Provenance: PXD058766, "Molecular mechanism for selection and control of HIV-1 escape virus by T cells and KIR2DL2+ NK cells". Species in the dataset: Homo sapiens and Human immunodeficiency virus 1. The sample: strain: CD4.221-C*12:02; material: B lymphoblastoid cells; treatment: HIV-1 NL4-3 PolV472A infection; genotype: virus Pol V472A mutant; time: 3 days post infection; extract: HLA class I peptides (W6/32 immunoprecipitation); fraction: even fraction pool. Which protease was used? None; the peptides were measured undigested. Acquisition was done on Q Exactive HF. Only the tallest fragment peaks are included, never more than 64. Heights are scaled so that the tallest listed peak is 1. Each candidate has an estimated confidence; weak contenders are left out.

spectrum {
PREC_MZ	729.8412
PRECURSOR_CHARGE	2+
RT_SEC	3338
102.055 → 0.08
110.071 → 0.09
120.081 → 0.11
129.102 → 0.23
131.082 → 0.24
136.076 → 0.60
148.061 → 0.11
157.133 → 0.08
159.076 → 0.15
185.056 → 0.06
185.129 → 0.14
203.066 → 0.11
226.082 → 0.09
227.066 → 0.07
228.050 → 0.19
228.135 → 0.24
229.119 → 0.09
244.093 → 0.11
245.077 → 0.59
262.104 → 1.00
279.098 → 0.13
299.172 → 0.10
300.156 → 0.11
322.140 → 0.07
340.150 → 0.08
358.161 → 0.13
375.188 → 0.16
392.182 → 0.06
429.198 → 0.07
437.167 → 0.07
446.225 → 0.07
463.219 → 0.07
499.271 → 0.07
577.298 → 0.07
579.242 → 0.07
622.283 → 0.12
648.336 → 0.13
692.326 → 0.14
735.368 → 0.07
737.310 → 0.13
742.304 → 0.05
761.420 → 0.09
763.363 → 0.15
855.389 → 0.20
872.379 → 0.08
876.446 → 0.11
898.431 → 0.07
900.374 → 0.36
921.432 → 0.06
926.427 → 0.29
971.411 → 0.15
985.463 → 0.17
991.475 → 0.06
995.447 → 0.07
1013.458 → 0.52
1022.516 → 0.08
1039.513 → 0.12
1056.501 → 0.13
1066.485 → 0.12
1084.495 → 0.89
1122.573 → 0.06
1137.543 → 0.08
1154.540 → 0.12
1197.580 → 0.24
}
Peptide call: SAYDGKDYIALNE, secure
Modified residues: none
Molecular formula: C64H95N15O24
Calculated monoisotopic mass: 1457.6674 Da
Intensity explained: 69%
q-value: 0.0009
Stretches of unproven order: S1-A2, G5-K6
Fragment matches:
148.061 → y_1
262.104 → y_2
375.188 → y_3
446.225 → y_4
1022.516 → y_9
1137.543 → y_10
159.076 → b_2
322.140 → b_3
437.167 → b_4
622.283 → b_6
737.310 → b_7
900.374 → b_8
1013.458 → b_9
1084.495 → b_10
1197.580 → b_11
244.093 → y_2-H2O
245.077 → y_2-NH3
358.161 → y_3-NH3
429.198 → y_4-NH3
995.447 → b_9-H2O
1066.485 → b_10-H2O
131.082 → a_2
872.379 → a_8
985.463 → a_9
1056.501 → a_10
157.133 → IA-CO internal
185.129 → IA internal
228.135 → LN internal
279.098 → YD internal
299.172 → ALN internal
392.182 → DYI internal
463.219 → DYIA internal
102.055 → imm(E)
136.076 → imm(Y)